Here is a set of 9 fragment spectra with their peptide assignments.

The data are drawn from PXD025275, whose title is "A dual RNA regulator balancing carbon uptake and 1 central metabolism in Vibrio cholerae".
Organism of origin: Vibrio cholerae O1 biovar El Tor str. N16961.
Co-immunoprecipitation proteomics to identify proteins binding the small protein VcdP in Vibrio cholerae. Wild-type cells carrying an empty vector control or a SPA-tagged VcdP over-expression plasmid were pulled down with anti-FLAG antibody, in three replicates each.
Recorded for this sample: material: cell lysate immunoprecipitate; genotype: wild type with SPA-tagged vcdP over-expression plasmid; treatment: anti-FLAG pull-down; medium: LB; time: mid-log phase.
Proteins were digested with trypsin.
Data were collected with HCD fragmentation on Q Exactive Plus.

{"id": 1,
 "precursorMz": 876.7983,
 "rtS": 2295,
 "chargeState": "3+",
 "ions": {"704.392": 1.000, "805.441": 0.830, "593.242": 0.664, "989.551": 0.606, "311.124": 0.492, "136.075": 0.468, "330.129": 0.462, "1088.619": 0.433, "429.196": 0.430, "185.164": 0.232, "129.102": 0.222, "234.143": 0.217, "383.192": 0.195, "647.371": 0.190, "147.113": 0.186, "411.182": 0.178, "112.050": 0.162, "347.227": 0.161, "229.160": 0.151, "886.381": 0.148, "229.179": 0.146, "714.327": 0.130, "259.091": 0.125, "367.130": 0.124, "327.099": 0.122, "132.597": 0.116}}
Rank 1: EEAVINDLTEQQGIVLATGGGSVISK (prob. 90%)
Modifications: none
Cleavages seen: 11 of 25
Protein's organism: Vibrio cholerae
Peaks accounted for: [(147.11, "y1 +K"), (234.14, "y2 +S"), (347.23, "y3 +I"), (647.37, "y7"), (704.39, "y8 +G"), (805.44, "y9 +T"), (989.55, "y11 +LA"), (1088.62, "y12 +V"), (259.09, "b2 +EE"), (330.13, "b3 +A"), (429.20, "b4 +V"), (129.10, "y1-H2O"), (411.18, "b4-H2O")]

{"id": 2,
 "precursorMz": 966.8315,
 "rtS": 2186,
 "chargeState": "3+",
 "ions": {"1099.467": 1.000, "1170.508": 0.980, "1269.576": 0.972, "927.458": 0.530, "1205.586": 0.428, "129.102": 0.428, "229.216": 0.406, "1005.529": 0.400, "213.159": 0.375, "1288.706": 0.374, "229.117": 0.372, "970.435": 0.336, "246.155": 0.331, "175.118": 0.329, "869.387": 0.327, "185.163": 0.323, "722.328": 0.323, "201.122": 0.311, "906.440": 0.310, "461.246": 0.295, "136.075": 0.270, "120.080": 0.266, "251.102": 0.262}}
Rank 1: VLPITIHGDSAIAGQGVVAETFNM(ox)SQAR (prob. 90%)
Modifications: oxidation on M24
Cleavages seen: 11 of 27
Protein's organism: Vibrio cholerae
Peaks accounted for: [(175.12, "y1 +R"), (246.16, "y2 +A"), (461.25, "y4 +SQ"), (722.33, "y6 +NM(ox)"), (869.39, "y7 +F"), (970.44, "y8 +T"), (1099.47, "y9 +E"), (1170.51, "y10 +A"), (1269.58, "y11 +V"), (213.16, "b2 +VL"), (1288.71, "b13"), (906.44, "y8-CH4SO"), (1205.59, "y11-CH4SO"), (185.16, "a2"), (120.08, "immonium F")]

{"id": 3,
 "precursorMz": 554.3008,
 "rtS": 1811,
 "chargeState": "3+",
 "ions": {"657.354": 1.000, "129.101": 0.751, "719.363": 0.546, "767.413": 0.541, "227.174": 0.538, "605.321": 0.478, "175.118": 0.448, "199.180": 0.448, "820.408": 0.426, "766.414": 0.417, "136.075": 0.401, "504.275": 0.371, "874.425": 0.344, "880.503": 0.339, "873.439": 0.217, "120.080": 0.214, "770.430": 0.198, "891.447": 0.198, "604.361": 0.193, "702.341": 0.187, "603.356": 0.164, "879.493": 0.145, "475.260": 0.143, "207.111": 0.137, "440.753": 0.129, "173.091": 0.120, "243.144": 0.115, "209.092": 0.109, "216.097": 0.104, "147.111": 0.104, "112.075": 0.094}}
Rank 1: NKIDSVIATNTTLDR (prob. 99%)
Modifications: none
Cleavages seen: 8 of 14
Protein's organism: Vibrio cholerae
Peaks accounted for: [(175.12, "y1 +R"), (504.28, "y4 +TLD"), (605.32, "y5 +T"), (719.36, "y6 +N"), (820.41, "y7 +T"), (891.45, "y8 +A"), (243.14, "b2 +NK"), (657.35, "b6"), (770.43, "b7 +I"), (702.34, "y6-NH3"), (873.44, "y8-H2O"), (874.43, "y8-NH3"), (173.09, "internal-AT"), (216.10, "internal-TN")]

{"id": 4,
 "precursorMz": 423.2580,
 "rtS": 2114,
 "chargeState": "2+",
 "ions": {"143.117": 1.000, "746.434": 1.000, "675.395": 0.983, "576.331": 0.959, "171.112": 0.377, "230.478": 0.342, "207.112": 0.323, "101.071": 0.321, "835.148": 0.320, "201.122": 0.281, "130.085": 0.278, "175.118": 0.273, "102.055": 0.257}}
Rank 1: VAVTQLSK (prob. 90%)
Modifications: none
Cleavages seen: 3 of 7
Protein's organism: Vibrio cholerae
Peaks accounted for: [(576.33, "y5"), (675.40, "y6 +V"), (746.43, "y7 +A"), (171.11, "b2 +VA"), (130.09, "y1-NH3"), (143.12, "a2"), (201.12, "internal-VT"), (101.07, "immonium Q")]

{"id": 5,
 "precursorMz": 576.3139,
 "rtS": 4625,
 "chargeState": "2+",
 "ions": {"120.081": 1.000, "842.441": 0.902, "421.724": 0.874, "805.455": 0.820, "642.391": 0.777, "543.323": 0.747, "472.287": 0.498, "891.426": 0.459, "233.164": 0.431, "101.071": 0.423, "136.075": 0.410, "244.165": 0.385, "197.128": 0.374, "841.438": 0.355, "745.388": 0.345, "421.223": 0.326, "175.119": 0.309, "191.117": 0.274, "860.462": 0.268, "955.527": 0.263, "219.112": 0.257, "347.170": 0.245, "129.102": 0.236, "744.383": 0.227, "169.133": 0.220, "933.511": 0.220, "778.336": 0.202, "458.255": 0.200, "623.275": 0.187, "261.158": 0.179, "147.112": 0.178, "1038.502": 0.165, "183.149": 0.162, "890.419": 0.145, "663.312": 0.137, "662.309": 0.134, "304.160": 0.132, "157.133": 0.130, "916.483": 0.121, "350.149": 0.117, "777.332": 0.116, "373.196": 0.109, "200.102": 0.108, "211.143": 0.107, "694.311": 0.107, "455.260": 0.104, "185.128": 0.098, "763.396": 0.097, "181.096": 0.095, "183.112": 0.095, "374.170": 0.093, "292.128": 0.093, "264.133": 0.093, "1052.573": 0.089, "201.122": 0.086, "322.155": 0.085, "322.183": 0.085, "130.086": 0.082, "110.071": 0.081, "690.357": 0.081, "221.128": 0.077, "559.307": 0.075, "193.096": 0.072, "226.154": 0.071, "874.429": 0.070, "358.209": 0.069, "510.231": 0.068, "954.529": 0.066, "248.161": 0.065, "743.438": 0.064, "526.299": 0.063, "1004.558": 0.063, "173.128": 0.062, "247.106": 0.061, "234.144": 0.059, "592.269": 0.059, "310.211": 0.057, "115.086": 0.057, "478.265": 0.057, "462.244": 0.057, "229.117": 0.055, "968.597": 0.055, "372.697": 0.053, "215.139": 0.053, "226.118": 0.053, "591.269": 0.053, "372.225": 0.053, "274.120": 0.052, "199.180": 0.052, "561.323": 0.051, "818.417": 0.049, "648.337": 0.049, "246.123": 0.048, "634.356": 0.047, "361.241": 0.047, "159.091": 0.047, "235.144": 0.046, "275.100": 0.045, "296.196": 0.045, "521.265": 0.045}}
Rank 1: FAQYVAPSLR (prob. 99%)
Modifications: none
Cleavages seen: 7 of 9
Protein's organism: Vibrio cholerae
Peaks accounted for: [(175.12, "y1 +R"), (472.29, "y4 +PSL"), (543.32, "y5 +A"), (642.39, "y6 +V"), (805.46, "y7 +Y"), (933.51, "y8 +Q"), (1004.56, "y9 +A"), (219.11, "b2 +FA"), (347.17, "b3 +Q"), (510.23, "b4 +Y"), (358.21, "y3-NH3"), (455.26, "y4-NH3"), (526.30, "y5-NH3"), (916.48, "y8-NH3"), (458.26, "y8-H2O²⁺"), (592.27, "b5-NH3"), (663.31, "b6-NH3"), (191.12, "a2"), (101.07, "immonium Q"), (120.08, "immonium F"), (136.08, "immonium Y")]

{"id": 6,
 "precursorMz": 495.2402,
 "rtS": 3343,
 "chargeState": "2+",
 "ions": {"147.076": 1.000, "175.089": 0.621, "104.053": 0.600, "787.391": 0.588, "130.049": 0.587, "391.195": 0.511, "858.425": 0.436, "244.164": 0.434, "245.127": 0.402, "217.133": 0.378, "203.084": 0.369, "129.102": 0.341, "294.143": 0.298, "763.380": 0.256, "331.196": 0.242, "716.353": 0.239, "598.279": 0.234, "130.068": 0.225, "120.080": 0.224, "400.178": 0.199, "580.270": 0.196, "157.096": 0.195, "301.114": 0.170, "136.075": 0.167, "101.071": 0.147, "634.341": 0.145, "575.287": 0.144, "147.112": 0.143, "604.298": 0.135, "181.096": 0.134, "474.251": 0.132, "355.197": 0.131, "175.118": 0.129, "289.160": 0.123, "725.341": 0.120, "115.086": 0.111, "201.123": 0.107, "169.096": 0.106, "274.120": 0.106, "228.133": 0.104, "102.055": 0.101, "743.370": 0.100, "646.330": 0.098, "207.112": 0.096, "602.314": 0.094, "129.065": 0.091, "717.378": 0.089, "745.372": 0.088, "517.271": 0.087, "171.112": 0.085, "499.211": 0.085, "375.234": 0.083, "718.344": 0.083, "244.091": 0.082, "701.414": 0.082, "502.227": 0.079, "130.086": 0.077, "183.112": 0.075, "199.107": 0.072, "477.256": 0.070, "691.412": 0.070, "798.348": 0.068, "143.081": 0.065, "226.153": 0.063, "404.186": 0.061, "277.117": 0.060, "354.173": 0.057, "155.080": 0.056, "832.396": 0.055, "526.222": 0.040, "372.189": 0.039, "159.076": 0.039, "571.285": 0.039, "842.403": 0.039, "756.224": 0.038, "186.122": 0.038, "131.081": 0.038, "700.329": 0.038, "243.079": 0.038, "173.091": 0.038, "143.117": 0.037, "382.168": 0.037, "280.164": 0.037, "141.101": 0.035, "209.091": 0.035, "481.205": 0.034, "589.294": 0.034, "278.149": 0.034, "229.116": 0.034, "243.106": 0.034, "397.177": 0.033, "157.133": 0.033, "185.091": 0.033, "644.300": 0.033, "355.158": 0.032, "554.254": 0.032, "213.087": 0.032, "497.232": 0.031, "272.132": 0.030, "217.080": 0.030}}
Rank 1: MAANQTEPK (prob. 99%)
Modifications: none
Cleavages seen: 7 of 8
Peaks accounted for: [(147.11, "y1 +K"), (244.16, "y2 +P"), (474.25, "y4 +TE"), (602.31, "y5 +Q"), (716.35, "y6 +N"), (787.39, "y7 +A"), (858.43, "y8 +A"), (203.08, "b2 +MA"), (274.12, "b3 +A"), (129.10, "y1-H2O"), (130.09, "y1-NH3"), (226.15, "y2-H2O"), (355.20, "y3-H2O"), (229.12, "y4-NH3²⁺"), (175.09, "a2"), (101.07, "immonium Q"), (102.06, "immonium E"), (104.05, "immonium M")]

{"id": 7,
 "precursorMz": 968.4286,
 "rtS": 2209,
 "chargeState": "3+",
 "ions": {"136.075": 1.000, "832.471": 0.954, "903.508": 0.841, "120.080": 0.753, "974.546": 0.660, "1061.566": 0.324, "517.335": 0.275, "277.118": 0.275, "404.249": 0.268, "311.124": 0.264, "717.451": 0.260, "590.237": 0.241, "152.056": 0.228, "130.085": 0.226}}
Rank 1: FEGTTDGEYSFSYDENSAADTVLGTVK (prob. 90%)
Modifications: none
Cleavages seen: 8 of 26
Peaks accounted for: [(404.25, "y4"), (517.34, "y5 +L"), (717.45, "y7 +TV"), (832.47, "y8 +D"), (903.51, "y9 +A"), (974.55, "y10 +A"), (1061.57, "y11 +S"), (277.12, "b2 +FE"), (130.09, "y1-NH3"), (120.08, "immonium F"), (136.08, "immonium Y")]

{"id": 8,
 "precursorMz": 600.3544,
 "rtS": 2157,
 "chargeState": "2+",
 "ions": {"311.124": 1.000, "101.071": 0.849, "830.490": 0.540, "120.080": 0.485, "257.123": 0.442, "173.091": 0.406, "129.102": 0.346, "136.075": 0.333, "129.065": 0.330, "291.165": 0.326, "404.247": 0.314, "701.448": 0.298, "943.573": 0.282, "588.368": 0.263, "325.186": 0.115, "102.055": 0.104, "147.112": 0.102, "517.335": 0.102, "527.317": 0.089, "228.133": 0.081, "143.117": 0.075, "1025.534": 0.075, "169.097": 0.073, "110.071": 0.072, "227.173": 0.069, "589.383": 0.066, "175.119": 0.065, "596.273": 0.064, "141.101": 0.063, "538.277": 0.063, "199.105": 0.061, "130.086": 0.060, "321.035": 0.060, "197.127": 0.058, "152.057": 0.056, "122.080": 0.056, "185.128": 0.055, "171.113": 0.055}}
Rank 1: GAQIELAIIGSK (prob. 99%)
Modifications: none
Cleavages seen: 9 of 11
Protein's organism: Vibrio cholerae
Peaks accounted for: [(147.11, "y1 +K"), (291.17, "y3 +GS"), (404.25, "y4 +I"), (517.34, "y5 +I"), (588.37, "y6 +A"), (701.45, "y7 +L"), (830.49, "y8 +E"), (943.57, "y9 +I"), (129.07, "b2 +GA"), (257.12, "b3 +Q"), (129.10, "y1-H2O"), (130.09, "y1-NH3"), (527.32, "y10-H2O²⁺"), (101.07, "a2"), (143.12, "internal-IG-CO"), (171.11, "internal-IG"), (185.13, "internal-LA"), (227.17, "internal-II"), (102.06, "immonium E")]

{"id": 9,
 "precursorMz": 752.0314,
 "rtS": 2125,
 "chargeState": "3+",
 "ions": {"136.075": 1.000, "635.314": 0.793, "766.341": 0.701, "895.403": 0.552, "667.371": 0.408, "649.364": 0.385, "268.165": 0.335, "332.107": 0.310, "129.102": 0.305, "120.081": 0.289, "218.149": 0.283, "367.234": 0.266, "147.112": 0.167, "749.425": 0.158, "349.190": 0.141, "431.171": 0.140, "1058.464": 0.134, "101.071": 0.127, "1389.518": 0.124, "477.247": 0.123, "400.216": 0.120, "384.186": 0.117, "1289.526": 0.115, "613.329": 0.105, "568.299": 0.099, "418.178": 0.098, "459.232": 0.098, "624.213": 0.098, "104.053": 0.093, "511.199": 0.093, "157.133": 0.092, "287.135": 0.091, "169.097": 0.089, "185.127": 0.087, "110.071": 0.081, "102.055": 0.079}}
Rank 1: LANTPAVVVTDDYEMGTQMAK (prob. 99%)
Modifications: none
Cleavages seen: 12 of 20
Protein's organism: Vibrio cholerae
Peaks accounted for: [(147.11, "y1 +K"), (218.15, "y2 +A"), (349.19, "y3 +M"), (477.25, "y4 +Q"), (635.31, "y6 +GT"), (766.34, "y7 +M"), (895.40, "y8 +E"), (1058.46, "y9 +Y"), (185.13, "b2 +LA"), (400.22, "b4 +NT"), (568.30, "b6 +PA"), (667.37, "b7 +V"), (129.10, "y1-H2O"), (459.23, "y4-H2O"), (649.36, "b7-H2O"), (749.43, "b8-NH3"), (157.13, "a2"), (169.10, "internal-PA"), (268.17, "internal-PAV"), (287.14, "internal-ANT"), (332.11, "internal-TDD"), (367.23, "internal-PAVV"), (384.19, "internal-ANTP"), (101.07, "immonium Q"), (102.06, "immonium E"), (104.05, "immonium M"), (136.08, "immonium Y")]